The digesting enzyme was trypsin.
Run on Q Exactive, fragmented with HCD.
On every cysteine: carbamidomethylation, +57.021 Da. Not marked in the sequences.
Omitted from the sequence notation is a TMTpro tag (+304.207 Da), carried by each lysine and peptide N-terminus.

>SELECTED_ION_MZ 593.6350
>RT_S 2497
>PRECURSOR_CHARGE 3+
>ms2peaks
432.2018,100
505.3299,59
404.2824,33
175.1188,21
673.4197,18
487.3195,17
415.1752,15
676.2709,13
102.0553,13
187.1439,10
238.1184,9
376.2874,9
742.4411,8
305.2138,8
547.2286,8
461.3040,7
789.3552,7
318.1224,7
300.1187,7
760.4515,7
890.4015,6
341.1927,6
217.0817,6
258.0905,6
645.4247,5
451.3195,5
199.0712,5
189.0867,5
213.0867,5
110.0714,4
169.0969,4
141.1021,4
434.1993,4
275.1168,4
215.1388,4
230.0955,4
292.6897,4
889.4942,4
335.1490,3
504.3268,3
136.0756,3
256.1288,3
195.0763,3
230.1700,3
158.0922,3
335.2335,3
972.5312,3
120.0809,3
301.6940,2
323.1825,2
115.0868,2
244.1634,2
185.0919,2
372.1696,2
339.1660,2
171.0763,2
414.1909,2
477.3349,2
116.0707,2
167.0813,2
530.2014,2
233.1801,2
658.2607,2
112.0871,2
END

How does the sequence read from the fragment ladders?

Precursor m/z = 593.6350, charge = 3+, neutral mass = 1777.883 Da.

Series: y; read from: C-terminus; start: water plus a proton (19.018):
y1 175.1188: +156.1010 = R
y2 335.1490: +160.0302 = C(+57.02)
y3 432.2018: +97.0528 = P
y4 547.2286: +115.0268 = D
y5 676.2709: +129.0423 = E
y6 789.3552: +113.0843 = L/I
y7 890.4015: +101.0463 = T
Between the last y ion and the whole peptide (MH+): 888.49 = a gap (residues unknown)

The b series is read from the N-terminus and starts from a proton (1.007):
b1 404.2824: +403.2751 = V with the terminal +304.21
b2 505.3299: +101.0475 = T
b4 673.4197: +168.0898 = a gap that fits A + P (order open)
b5 760.4515: +87.0318 = S
b6 889.4942: +129.0427 = E

These steps get as far as VT(168.0898 Da)SETLEDPCR, leaving the gaps open. L is written for L/I.

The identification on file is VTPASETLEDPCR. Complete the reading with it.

168.0898 = PA (calculated 168.090)
The peptide's calculated mass is 1777.884 Da.

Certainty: high
Peak annotations:
175.1188: y1
335.1490: y2
432.2018: y3
547.2286: y4
676.2709: y5
789.3552: y6
890.4015: y7
404.2824: b1
505.3299: b2
673.4197: b4
760.4515: b5
889.4942: b6
158.0922: y1-NH3
318.1224: y2-NH3
414.1909: y3-H2O
415.1752: y3-NH3
530.2014: y4-NH3
658.2607: y5-H2O
487.3195: b2-H2O
742.4411: b5-H2O
972.5312: b7-H2O
376.2874: a1
477.3349: a2
645.4247: a4
141.1021: int(PA-CO)
169.0969: int(PA)
185.0919: int(DP-CO)
187.1439: int(TL-CO)
189.0867: int(SE-CO)
199.0712: int(SE-H2O)
213.0867: int(DP)
215.1388: int(TL)
217.0817: int(SE)
230.0955: int(PC-CO)
238.1184: int(PAS-H2O)
256.1288: int(PAS)
258.0905: int(PC)
102.0553: E immonium
112.0871: R-NH3 immonium
305.2138: intact tag